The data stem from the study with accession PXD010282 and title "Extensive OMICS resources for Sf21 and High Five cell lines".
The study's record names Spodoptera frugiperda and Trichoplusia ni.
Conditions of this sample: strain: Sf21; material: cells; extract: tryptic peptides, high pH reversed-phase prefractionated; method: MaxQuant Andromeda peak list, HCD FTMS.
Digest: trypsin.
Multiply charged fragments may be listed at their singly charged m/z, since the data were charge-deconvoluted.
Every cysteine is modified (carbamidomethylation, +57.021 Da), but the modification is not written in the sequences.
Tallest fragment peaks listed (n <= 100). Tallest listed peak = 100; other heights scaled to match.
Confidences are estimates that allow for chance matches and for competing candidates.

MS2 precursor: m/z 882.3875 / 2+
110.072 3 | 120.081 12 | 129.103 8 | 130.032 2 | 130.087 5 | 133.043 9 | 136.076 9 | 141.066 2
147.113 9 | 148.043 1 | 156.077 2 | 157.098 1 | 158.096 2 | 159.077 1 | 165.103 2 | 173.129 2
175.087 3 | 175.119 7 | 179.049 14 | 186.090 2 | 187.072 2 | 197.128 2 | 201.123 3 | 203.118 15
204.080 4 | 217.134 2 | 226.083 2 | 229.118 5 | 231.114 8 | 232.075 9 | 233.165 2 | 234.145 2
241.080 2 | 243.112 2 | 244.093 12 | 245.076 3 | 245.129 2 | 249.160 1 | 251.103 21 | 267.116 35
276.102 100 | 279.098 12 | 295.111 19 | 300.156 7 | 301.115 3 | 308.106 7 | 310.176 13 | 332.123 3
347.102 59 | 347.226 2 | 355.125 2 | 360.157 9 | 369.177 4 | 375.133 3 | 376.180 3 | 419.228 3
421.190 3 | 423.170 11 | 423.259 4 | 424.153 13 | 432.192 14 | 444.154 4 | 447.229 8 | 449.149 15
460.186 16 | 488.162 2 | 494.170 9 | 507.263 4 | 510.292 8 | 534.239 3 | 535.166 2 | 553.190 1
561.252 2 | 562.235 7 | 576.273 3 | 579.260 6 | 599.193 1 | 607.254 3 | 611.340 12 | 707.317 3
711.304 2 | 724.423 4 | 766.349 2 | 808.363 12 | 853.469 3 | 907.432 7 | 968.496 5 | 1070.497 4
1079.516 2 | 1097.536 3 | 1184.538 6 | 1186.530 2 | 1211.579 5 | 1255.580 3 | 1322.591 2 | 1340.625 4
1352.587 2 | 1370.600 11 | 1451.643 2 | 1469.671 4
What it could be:
1. M[Oxidation]FEENEDEITSLYK (0.99)
Molecular formula: C76H114N16O30S
Calculated monoisotopic mass: 1762.7607 Da
Intensity explained: 27%
Cleavages seen: 12 of 13
Measured neutral mass: 1762.760 Da
Peak annotations:
Imm-F	120.081
y1-H2O	129.103
y1-NH3	130.087
Imm-Y	136.076
y1	147.113
b2-CH4SO	231.114
a2	267.116
b2	295.111
y2	310.176
b3-CH4SO	360.157
y3	423.259
b3	424.153
internal ENED	488.162
y4	510.292
y5	611.340
y6	724.423
y7	853.469
y8	968.496
y9	1097.536
y10	1211.579
y11	1340.625
y12-H2O	1451.643
y12	1469.671